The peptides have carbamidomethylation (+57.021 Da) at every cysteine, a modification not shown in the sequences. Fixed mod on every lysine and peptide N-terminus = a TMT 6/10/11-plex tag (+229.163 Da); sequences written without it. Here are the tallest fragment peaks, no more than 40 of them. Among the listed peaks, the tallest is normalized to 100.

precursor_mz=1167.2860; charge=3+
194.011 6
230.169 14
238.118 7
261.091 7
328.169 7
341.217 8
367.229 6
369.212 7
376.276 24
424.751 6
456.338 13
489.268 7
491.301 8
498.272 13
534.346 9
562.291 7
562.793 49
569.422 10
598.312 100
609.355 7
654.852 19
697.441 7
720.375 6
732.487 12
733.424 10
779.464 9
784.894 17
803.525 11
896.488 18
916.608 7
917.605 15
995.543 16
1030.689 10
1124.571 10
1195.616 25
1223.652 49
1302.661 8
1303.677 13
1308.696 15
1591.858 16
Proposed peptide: HLEGLSEEAIMELNLPTGIPMVYELDK
Certainty: 0.99
Other candidates: none in contention
Mods: only the fixed ones | Formula: C151[13C]8H257N33[15N]2O48S2 | Theoretical neutral mass: 3498.8396 Da | Error: -1.0 ppm | Intensity explained: 78% | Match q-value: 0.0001 | Protein match: Phosphoglycerate mutase (PGAM1, A0ABI7Y6N8) | Protein's organism: Felis catus | Observed mass: 3498.836 Da | Stretches of unproven order: L2-E3, G4-L5, S6-E7, L13-L15, P16-I19, P20-V22, E24-L25
Assignments: 230.169: tag ion, 261.091: int ME, 328.169: int PMV, 341.217: int LNL, 367.229: b1, 369.212: int LPTG, 376.276: y1, 424.751: b6-H2O^2, 489.268: b7-H2O^2, 491.301: y2, 498.272: b7^2, 562.793: b8^2, 598.312: b9^2, 609.355: b3, 654.852: b10^2, 720.375: b11^2, 733.424: y4, 779.464: b5, 784.894: b12^2, 896.488: y5, 995.543: b7, 1124.571: b8, 1195.616: b9, 1223.652: y8, 1308.696: b10, 1591.858: y12
Probably co-isolated: LLIYAILPDGEVVGDSAK (2+, m/z 1166.18): 456.338: b2, 534.346: y3, 569.422: b3, 732.487: b4, 803.525: b5, 916.608: b6

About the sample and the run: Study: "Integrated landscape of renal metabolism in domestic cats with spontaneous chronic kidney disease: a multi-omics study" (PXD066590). The sample under study is from Felis catus. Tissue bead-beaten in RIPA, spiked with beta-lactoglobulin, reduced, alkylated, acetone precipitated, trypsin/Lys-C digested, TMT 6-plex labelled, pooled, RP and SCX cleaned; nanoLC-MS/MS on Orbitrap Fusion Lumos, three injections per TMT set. Proteins were proteolysed with trypsin. The spectra were recorded on Orbitrap Fusion Lumos.